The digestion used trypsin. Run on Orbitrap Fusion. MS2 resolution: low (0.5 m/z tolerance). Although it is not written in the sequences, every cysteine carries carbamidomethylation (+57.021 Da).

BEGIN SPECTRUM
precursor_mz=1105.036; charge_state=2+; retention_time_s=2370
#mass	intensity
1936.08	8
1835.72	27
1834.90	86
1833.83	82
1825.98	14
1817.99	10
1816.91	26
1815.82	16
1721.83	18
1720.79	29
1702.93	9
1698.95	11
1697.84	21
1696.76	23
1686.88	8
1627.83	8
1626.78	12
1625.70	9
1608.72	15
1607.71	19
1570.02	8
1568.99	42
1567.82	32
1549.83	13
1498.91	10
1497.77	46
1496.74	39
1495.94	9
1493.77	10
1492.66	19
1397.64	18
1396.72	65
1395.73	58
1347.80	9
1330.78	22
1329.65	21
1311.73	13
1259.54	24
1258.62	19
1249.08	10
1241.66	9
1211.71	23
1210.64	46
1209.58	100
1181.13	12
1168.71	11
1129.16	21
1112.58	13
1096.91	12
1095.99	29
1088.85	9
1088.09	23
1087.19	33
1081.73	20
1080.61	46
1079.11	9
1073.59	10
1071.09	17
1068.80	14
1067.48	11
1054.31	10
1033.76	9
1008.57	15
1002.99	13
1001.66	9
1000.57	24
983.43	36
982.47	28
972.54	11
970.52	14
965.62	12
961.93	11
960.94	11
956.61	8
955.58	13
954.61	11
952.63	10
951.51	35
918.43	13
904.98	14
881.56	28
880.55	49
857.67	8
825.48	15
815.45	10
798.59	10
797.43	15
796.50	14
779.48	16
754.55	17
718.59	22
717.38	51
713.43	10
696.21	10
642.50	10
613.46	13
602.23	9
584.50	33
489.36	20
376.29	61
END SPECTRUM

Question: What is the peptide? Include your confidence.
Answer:
1. NGVLEEATWEEAYDLITQK: 0.99

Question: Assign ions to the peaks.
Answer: y10 (1209.58) | b16 isotope (1834.90) | b16 (1833.83) | y3 (376.29) | y11 (1395.73) | y6 (717.38) | y7 (880.55) | y10 isotope (1210.64) | y9 (1080.61) | y12 (1496.74) | b9-NH3 (983.43) | y8 (951.51) | y13 (1567.82) | b15 (1720.79) | parent-H2O++ (1095.99) | b9-H2O (982.47) | y7 isotope (881.56) | b16-NH3 (1816.91) | b9 (1000.57) | y14 (1696.76) | y14 isotope (1697.84) | b12 (1329.65) | y4 (489.36) | y9 isotope (1081.73) | b14 (1607.71) | b13 (1492.66) | b11 (1258.62) | b15 isotope (1721.83) | b16-H2O (1815.82) | b14 isotope (1608.72) | b8-NH3 (797.43) | y15 (1825.98) | b8-H2O (796.50) | b10-NH3 (1112.58) | y13-H2O (1549.83) | a9 (972.54) | y8 isotope (952.63) | b13 isotope (1493.77) | b7 (713.43) | b16-NH3 isotope (1817.99) | b8-NH3 isotope (798.59) | b9 isotope (1001.66) | b11-NH3 (1241.66)

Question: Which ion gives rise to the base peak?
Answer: The signal at m/z 1209.58 is annotated y10: the last 10 residues (EEAYDLITQK), charge 1+.

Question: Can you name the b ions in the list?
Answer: b7, b9, b11, b12, b13, b14, b15 and b16.

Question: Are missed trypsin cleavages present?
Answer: It has none.